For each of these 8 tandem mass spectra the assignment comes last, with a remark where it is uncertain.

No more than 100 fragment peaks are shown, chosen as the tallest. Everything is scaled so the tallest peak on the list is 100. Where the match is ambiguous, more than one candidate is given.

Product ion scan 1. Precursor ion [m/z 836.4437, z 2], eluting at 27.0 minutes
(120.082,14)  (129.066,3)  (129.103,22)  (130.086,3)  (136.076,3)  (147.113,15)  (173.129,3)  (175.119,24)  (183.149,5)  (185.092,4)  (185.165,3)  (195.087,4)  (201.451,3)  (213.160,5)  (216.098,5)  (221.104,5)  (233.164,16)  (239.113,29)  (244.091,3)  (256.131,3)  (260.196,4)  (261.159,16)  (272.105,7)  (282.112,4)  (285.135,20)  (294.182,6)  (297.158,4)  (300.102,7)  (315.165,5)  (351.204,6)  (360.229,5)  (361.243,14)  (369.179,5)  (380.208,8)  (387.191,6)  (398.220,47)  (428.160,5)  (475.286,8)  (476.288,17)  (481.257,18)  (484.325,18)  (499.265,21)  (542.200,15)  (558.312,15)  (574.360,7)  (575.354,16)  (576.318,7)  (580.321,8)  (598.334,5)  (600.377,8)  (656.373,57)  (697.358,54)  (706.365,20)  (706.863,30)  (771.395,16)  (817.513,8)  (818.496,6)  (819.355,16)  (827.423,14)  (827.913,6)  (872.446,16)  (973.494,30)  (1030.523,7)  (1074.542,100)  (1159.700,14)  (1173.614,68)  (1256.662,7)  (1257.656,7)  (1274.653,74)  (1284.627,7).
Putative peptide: IFHTVTTTDD[Carbamidomethyl]PVIR
Assignment confidence: 0.75
Precursor neutral mass: 1670.873 Da
Annotation: 1074.542 = y9, 1274.653 = y11, 1173.614 = y10, 656.373 = y5, 697.358 = y12-H2O²⁺, 398.220 = b3, 706.863 = y12²⁺ iso1, 973.494 = y8, 239.113 = HT internal, 175.119 = y1, 499.265 = b4, 706.365 = y12²⁺, 285.135 = FH internal, 481.257 = b4-H2O, 484.325 = y4, 261.159 = b2, 771.395 = y6, 233.164 = a2, 872.446 = y7, 120.082 = imm F, 827.423 = parent-H2O²⁺, 380.208 = b3-H2O, 580.321 = b5-H2O, 1257.656 = y11-H2O iso1, 1256.662 = y11-H2O, 369.179 = D[Carbamidomethyl]PV internal, 221.104 = HT-H2O internal, 213.160 = VI internal, 598.334 = b5, 185.165 = VI-CO internal

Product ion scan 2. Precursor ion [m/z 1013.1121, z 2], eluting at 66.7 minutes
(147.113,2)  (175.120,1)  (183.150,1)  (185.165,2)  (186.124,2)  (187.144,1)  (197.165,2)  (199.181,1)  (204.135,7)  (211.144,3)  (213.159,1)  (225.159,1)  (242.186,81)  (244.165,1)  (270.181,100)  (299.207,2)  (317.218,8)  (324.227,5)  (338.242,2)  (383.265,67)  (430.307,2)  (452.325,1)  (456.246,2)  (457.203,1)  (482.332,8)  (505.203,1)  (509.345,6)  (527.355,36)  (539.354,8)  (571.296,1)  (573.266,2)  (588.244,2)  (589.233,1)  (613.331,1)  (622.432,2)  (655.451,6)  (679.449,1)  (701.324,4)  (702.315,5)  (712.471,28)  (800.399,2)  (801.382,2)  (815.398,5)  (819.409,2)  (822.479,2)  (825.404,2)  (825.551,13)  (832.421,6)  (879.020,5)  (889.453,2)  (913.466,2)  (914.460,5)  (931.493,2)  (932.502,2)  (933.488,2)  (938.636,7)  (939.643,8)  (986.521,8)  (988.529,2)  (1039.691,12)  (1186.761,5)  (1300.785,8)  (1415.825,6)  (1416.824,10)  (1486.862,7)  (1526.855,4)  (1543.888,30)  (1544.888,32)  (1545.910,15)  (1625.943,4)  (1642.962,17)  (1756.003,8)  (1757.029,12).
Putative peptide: [Carbamidomethyl]-VLLVGADNFTLLGKPLLGK
Assignment confidence: 0.75
Precursor neutral mass: 2024.210 Da
Annotation: 270.181 = b2, 242.186 = a2, 383.265 = b3, 527.355 = y5, 1544.888 = y15 iso1, 1543.888 = y15, 712.471 = y7, 1642.962 = y16, 825.551 = y8, 1039.691 = y10, 1416.824 = y13 iso1, 1300.785 = y12, 986.521 = b9, 539.354 = b5, 317.218 = y3, 482.332 = b4, 939.643 = y9 iso1, 938.636 = y9, 1486.862 = y14, 204.135 = y2, 1415.825 = y13, 655.451 = y6, 1186.761 = y11, 324.227 = PLL internal, 1625.943 = y16-NH3, 1526.855 = y15-NH3, 211.144 = PL internal, 186.124 = y2-H2O, 299.207 = y3-H2O, 185.165 = LV-CO internal, 147.113 = y1, 430.307 = y4, 452.325 = KPLL internal, 213.159 = LV internal, 183.150 = PL-CO internal

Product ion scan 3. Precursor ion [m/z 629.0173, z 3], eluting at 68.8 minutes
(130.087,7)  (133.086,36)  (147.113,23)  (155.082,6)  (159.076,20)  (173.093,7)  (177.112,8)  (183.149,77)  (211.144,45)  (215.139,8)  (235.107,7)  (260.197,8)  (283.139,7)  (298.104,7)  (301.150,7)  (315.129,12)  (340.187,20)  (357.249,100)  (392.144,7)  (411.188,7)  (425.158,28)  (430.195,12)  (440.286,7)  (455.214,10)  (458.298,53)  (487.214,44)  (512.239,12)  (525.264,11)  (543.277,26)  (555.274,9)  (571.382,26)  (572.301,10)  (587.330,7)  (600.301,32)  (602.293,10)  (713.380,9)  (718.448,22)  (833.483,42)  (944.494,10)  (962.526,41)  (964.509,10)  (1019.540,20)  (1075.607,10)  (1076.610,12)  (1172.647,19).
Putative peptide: ATQE[Carbamidomethyl]LIPIEDFITPLK
Assignment confidence: 0.70
Precursor neutral mass: 1884.030 Da
Annotation: 357.249 = y3, 183.149 = IP-CO internal, 458.298 = y4, 211.144 = IP internal, 487.214 = b4, 833.483 = y7, 962.526 = y8, 600.301 = b5, 571.382 = y5, 147.113 = y1, 718.448 = y6, 340.187 = PIE internal, 1172.647 = y10, 315.129 = QE[Carbamidomethyl] internal, 1076.610 = y9 iso1, 455.214 = PIED internal, 1075.607 = y9, 944.494 = y8-H2O, 572.301 = a5, 713.380 = b6, 215.139 = IT internal, 260.197 = y2, 301.150 = b3, 440.286 = y4-H2O, 173.093 = b2, 130.087 = y1-NH3, 283.139 = b3-H2O, 392.144 = EDF internal, 155.082 = b2-H2O

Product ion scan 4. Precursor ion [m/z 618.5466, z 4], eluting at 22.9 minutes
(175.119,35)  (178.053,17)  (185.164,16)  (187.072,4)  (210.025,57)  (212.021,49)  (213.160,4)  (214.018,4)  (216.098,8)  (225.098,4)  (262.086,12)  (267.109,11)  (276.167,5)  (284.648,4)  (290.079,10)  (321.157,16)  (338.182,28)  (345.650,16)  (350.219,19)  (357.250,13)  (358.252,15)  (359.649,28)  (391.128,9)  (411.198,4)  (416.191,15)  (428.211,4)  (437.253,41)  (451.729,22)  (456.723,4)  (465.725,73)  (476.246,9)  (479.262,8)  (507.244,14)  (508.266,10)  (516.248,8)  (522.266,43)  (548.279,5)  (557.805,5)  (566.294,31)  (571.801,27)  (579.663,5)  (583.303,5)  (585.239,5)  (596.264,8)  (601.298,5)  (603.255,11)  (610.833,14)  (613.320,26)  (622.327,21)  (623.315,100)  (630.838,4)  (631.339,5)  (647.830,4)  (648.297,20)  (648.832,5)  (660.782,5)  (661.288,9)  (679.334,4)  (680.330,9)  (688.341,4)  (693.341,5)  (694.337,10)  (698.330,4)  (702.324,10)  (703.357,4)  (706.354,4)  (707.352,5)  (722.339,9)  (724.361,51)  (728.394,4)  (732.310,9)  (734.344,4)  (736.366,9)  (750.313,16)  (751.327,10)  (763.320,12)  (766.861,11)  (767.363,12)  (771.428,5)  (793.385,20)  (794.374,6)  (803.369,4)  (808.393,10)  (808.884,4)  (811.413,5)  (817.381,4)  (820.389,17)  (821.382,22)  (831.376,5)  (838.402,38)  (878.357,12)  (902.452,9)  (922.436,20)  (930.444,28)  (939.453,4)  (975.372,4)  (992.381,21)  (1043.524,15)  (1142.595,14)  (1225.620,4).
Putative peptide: VLHEAE[Carbamidomethyl]GHIVTC[Carbamidomethyl]ETNTGEVYR
Assignment confidence: 0.35
Lower-ranked matches: VLHEAEGH[Carbamidomethyl]IVTC[Carbamidomethyl]ETNTGEVYR (0.30)
Positional isomers that this scan does not fully resolve.
Precursor neutral mass: 2470.157 Da
Annotation (first sequence): 623.315 = y5, 465.725 = b8²⁺, 724.361 = y6, 522.266 = b9²⁺, 437.253 = y3, 838.402 = y7, 175.119 = y1, 566.294 = y4, 338.182 = y2, 930.444 = b8, 571.801 = b10²⁺, 613.320 = b11-H2O²⁺, 821.382 = y7-NH3, 622.327 = b11²⁺, 922.436 = y8-NH3, 793.385 = b7, 350.219 = b3, 820.389 = y7-H2O, 321.157 = y2-NH3, 185.164 = a2, 1043.524 = b9, 1142.595 = b10, 262.086 = TC[Carbamidomethyl] internal, 767.363 = b13²⁺ iso1, 267.109 = HE internal, 766.861 = b13²⁺, 290.079 = C[Carbamidomethyl]E internal, 902.452 = a8, 736.366 = b6, 391.128 = TC[Carbamidomethyl]E internal, 479.262 = b4, 216.098 = TN internal, 548.279 = y4-H2O, 831.376 = y14-NH3²⁺, 693.341 = b12-H2O²⁺, 939.453 = y8, 213.160 = b2, 1225.620 = b11-H2O, 706.354 = y6-H2O, 817.381 = b14²⁺, 411.198 = y7-NH3²⁺, 187.072 = GE internal, 456.723 = b8-H2O²⁺

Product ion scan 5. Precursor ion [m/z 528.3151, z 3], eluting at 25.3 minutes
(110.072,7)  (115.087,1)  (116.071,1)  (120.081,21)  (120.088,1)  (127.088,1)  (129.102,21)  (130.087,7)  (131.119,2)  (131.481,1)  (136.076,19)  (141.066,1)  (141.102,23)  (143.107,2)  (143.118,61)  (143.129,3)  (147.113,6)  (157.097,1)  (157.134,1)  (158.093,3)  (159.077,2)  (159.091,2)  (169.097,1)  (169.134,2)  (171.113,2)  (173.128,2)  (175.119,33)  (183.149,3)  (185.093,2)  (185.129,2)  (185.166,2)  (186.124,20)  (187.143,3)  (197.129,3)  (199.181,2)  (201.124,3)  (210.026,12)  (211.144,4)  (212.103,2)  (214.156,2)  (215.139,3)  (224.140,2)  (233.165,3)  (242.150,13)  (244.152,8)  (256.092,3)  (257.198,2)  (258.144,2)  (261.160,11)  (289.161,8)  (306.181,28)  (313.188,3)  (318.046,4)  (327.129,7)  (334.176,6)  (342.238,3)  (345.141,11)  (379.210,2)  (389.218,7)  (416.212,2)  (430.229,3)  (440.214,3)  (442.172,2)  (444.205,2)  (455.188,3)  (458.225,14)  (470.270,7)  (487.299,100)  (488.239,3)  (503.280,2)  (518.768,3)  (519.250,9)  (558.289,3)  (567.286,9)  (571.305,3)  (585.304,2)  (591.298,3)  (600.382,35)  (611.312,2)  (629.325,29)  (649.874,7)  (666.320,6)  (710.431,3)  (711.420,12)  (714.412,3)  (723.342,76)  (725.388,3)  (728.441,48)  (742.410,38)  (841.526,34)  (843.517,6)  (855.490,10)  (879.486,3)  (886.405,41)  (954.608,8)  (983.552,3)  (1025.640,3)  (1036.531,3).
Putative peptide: not identified
Precursor neutral mass: 1581.923 Da

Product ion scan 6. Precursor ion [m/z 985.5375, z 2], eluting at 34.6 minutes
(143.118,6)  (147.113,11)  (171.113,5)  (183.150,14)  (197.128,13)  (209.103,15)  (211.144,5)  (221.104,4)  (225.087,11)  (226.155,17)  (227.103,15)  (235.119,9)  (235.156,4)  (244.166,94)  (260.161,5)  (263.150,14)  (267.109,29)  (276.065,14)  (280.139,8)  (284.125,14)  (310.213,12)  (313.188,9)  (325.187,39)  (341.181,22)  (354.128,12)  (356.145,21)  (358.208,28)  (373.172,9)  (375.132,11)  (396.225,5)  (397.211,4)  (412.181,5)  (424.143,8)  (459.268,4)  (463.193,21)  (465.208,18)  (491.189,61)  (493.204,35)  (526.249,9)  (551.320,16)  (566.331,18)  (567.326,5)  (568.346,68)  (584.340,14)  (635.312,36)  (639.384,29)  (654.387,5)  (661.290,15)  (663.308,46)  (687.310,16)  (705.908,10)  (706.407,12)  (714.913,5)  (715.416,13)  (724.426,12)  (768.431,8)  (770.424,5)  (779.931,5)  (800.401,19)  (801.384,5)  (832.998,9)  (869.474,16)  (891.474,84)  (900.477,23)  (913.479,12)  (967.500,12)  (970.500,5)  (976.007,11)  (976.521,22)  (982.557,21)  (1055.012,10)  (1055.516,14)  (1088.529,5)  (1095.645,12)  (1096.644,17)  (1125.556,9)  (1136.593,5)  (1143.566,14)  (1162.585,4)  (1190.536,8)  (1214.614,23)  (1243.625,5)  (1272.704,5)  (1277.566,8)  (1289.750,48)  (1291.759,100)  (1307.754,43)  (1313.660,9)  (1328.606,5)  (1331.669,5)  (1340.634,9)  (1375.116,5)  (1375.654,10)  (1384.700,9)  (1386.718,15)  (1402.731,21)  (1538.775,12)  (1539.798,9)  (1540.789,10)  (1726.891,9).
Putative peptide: VAPEEHP[Oxidation]VLLTEAPLNPK
Assignment confidence: 0.70
Precursor neutral mass: 1969.060 Da
Annotation: 244.166 = y2, 891.474 = y16-H2O²⁺, 568.346 = y5, 1289.750 = y12-H2O, 663.308 = b6, 1307.754 = y12, 325.187 = PLN internal, 635.312 = a6, 493.204 = PEEH internal, 267.109 = EH internal, 639.384 = y6, 358.208 = y3, 900.477 = y16²⁺, 341.181 = y3-NH3, 976.521 = parent-H2O²⁺, 1402.731 = b13, 982.557 = y9, 356.145 = PEE internal, 226.155 = y2-H2O, 869.474 = y8, 551.320 = y5-NH3, 227.103 = PE internal, 183.150 = PL-CO internal, 1095.645 = y10, 147.113 = y1, 1726.891 = b16, 526.249 = b5, 1384.700 = b13-H2O, 1313.660 = b12-H2O, 768.431 = y7, 143.118 = a2, 396.225 = APLN internal, 211.144 = PL internal, 171.113 = b2, 1331.669 = b12, 970.500 = b9-H2O, 654.387 = y12²⁺, 397.211 = b4

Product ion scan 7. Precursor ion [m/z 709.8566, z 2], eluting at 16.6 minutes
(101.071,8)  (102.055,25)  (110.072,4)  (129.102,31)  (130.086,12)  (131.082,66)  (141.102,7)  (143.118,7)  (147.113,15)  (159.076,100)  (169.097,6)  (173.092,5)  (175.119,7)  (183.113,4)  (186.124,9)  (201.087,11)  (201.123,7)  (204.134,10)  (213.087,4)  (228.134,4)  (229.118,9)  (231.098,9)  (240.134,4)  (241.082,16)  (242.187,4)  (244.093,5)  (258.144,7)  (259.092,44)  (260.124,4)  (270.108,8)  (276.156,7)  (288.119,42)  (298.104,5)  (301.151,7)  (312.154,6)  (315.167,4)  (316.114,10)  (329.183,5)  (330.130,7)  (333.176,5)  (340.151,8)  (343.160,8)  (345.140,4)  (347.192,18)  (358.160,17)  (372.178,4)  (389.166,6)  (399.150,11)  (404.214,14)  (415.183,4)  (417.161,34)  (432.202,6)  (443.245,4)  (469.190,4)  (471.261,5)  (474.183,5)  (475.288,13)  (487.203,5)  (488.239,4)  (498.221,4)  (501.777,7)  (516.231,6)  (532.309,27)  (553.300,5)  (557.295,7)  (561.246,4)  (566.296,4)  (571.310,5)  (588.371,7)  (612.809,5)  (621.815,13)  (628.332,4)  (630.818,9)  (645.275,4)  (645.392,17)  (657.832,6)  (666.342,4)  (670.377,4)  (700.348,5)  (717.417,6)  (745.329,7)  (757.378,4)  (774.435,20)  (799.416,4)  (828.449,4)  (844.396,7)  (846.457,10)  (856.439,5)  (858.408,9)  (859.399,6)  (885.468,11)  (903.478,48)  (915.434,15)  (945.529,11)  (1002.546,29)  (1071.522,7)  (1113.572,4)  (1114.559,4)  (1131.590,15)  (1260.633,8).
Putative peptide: SAEEVEEIK[Carbamidomethyl]AEK
Assignment confidence: 0.50
Lower-ranked matches: SAEEVEE[Carbamidomethyl]IKAEK (0.15); SAEEVEEIKAE[Carbamidomethyl]K (0.10)
Positional isomers that this scan does not fully resolve.
Precursor neutral mass: 1417.699 Da
Annotation (first sequence): 159.076 = b2, 131.082 = a2, 903.478 = y7, 259.092 = EE internal, 288.119 = b3, 417.161 = b4, 129.102 = y1-H2O, 1002.546 = y8, 532.309 = y4, 102.055 = imm E, 774.435 = y6, 347.192 = y3, 645.392 = y5, 358.160 = EEV internal, 241.082 = EE-H2O internal, 1131.590 = y9, 147.113 = y1, 621.815 = y10-H2O²⁺, 130.086 = y1-NH3, 201.087 = AE internal, 885.468 = y7-H2O, 399.150 = b4-H2O, 231.098 = EE-CO internal, 229.118 = EV internal, 630.818 = y10²⁺, 270.108 = b3-H2O, 340.151 = EEV-H2O internal, 1260.633 = y10, 258.144 = y2-H2O, 330.130 = AEE internal, 557.295 = y9-H2O²⁺, 201.123 = EV-CO internal, 501.777 = y8²⁺, 276.156 = y2, 516.231 = b5, 389.166 = a4, 329.183 = y3-H2O, 487.203 = EEVE internal, 173.092 = AE-CO internal, 566.296 = y9²⁺, 498.221 = b5-H2O, 372.178 = EEI internal, 1113.572 = y9-H2O, 1114.559 = y9-NH3, 260.124 = a3, 666.342 = y11²⁺, 488.239 = a5, 645.275 = b6

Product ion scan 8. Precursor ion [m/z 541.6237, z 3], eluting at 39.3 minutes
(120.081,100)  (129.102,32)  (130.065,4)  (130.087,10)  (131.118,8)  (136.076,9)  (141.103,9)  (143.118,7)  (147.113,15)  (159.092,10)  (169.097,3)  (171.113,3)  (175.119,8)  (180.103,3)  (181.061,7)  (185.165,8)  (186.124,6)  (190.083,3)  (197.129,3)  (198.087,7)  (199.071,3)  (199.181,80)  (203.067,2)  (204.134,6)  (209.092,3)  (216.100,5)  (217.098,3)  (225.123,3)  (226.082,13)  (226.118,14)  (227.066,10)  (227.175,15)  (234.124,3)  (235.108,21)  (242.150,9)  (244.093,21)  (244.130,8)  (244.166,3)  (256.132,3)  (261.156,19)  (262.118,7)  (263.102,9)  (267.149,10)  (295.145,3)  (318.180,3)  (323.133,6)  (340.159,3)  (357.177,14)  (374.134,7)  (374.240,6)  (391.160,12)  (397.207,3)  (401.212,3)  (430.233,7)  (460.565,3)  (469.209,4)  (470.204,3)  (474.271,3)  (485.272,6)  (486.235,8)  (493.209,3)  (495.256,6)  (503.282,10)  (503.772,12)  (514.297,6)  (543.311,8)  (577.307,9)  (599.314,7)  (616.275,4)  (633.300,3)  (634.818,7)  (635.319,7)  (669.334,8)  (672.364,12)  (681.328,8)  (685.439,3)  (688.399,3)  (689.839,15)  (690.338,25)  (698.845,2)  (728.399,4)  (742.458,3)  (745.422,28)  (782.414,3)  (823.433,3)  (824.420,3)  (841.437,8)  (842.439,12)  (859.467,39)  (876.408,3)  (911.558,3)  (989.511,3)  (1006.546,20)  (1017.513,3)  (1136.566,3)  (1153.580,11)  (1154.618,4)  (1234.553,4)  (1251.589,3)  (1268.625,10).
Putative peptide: LLQDFFNGK[Carbamidomethyl]ELNK
Assignment confidence: 0.90
Error: +1.8 ppm | Precursor neutral mass: 1621.849 Da
Annotation: 120.081 = imm F, 199.181 = a2, 859.467 = y7, 129.102 = y1-H2O, 745.422 = y6, 690.338 = y11-NH3²⁺, 235.108 = DF-CO internal, 244.093 = QD internal, 261.156 = y2, 227.175 = b2, 147.113 = y1, 689.839 = y11-H2O²⁺, 357.177 = LQD internal, 503.772 = y8²⁺, 391.160 = QDF internal, 842.439 = y7-NH3, 130.087 = y1-NH3, 503.282 = y4, 1268.625 = y10, 267.149 = FF-CO internal, 242.150 = LQ internal, 577.307 = y9²⁺, 263.102 = DF internal, 244.130 = y2-NH3, 599.314 = b5-H2O, 262.118 = FN internal, 430.233 = y7²⁺, 635.319 = y10²⁺ iso1, 634.818 = y10²⁺, 485.272 = y4-H2O, 374.240 = y3, 495.256 = y8-NH3²⁺, 216.100 = QD-CO internal, 728.399 = y6-NH3, 688.399 = y5, 1136.566 = y9-NH3, 989.511 = y8-NH3, 1251.589 = y10-NH3, 295.145 = FF internal, 234.124 = FN-CO internal, 698.845 = y11²⁺

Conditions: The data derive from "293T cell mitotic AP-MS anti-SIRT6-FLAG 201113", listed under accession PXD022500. Sample from Homo sapiens. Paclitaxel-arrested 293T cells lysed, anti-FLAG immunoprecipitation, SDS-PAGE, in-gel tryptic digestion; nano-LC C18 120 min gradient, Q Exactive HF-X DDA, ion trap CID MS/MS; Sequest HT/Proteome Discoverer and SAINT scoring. Conditions of this sample: strain: HEK293T; material: cells; treatment: paclitaxel (mitotic arrest); time: mitosis; medium: DMEM with 10% fetal bovine serum; extract: anti-FLAG immunoprecipitation, in-gel digest. Proteolysis was carried out with trypsin. Ions fragmented via HCD.